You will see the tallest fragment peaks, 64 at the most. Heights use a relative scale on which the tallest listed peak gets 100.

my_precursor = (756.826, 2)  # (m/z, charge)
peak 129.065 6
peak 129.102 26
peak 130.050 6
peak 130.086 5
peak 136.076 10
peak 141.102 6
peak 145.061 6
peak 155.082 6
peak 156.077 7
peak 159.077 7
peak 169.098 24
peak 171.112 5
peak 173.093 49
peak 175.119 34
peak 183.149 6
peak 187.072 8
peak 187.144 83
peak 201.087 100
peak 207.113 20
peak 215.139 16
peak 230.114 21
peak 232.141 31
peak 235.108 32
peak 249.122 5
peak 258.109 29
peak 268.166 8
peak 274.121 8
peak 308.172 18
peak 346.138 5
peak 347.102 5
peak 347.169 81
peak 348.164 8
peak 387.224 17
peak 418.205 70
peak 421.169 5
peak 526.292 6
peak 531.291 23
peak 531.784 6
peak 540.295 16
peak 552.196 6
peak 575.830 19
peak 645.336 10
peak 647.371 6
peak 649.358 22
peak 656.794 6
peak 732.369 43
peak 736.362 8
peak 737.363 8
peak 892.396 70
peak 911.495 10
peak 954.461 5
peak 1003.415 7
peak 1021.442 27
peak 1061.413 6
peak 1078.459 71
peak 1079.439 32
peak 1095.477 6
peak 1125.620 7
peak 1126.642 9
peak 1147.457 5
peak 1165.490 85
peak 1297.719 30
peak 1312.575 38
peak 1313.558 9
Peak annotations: y1 +R = 175.119, y2 +D(+57.02) = 347.169, y3 +A = 418.205, y4 +L = 531.291, y5 +N = 645.336, y6 +S = 732.369, y7 +C(+57.02) = 892.396, y8 +E = 1021.442, y9 +G = 1078.459, y10 +S = 1165.490, y11 +F = 1312.575, y11++ = 656.794, b2 +AE = 201.087, y8-H2O = 1003.415, a2 = 173.093, internal SG = 145.061, internal GE-CO = 159.077, internal GE = 187.072, internal FS-CO = 207.113, internal FS = 235.108, internal GEC(+57.02) = 347.102
Suggested sequence: AEFSGEC(+57.02)SNLAD(+57.02)R
Match confidence: 0.75

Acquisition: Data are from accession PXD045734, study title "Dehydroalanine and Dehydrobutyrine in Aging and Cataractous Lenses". The biological material was derived from Homo sapiens. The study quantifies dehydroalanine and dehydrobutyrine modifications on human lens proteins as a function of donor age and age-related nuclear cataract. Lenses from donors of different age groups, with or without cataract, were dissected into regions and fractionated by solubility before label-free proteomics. Experimental condition: material: lens fiber cells; extract: urea-insoluble fraction; lens region: inner nucleus. Enzyme: trypsin. The instrument in this experiment was Q Exactive; ions were fragmented by HCD.